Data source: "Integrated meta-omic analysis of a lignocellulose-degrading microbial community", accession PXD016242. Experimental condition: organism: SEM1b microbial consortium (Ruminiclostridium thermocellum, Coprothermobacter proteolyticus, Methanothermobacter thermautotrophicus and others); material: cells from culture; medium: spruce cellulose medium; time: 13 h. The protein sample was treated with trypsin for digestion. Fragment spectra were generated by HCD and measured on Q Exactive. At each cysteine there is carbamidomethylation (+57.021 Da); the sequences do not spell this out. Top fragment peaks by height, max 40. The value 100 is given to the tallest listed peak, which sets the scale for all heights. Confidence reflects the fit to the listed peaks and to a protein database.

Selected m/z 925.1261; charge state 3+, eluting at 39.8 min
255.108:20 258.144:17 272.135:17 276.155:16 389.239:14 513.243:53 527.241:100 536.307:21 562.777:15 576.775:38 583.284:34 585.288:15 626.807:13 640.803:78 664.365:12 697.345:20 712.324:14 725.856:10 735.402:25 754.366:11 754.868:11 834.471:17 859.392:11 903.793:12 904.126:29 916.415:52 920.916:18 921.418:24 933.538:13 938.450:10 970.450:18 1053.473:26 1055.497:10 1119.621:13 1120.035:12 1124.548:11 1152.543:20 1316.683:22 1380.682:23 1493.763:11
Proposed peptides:
  DRPVDEFGHVQLGGM[Oxidation]GEVVAQFLEK | 0.99
PTMs: oxidation on M15
Formula: C122H189N33O39S
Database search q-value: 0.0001
Protein: 6-phosphofructokinase 1 (Phosphofructokinase 1)(Phosphohexokinase 1) (ATP-PFK) (COPRO5265_0860, B5Y8V1)
Precursor neutral mass: 2772.356 Da
Residues the ladder does not order: D1-R2, P3-D5, M15-E17, E24-K25
Peak labels:
ion	m/z
b2-NH3	255.108
y2-H2O	258.144
b2	272.135
y2	276.155
y3	389.239
b9++	527.241
y4	536.307
b10++	576.775
b5	583.284
b11++	640.803
y5	664.365
b12++	697.345
b6	712.324
b13++	725.856
y6	735.402
b14++	754.366
b14++ isotope	754.868
y7	834.471
b7	859.392
precursor-CH4SO+++	903.793
precursor-CH4SO+++ isotope	904.126
b8	916.415
b17++	920.916
b17++ isotope	921.418
y8	933.538
b18++	970.450
b9	1053.473
b20++	1055.497
a10	1124.548
b10	1152.543
y13-CH4SO	1316.683
y13	1380.682
y14	1493.763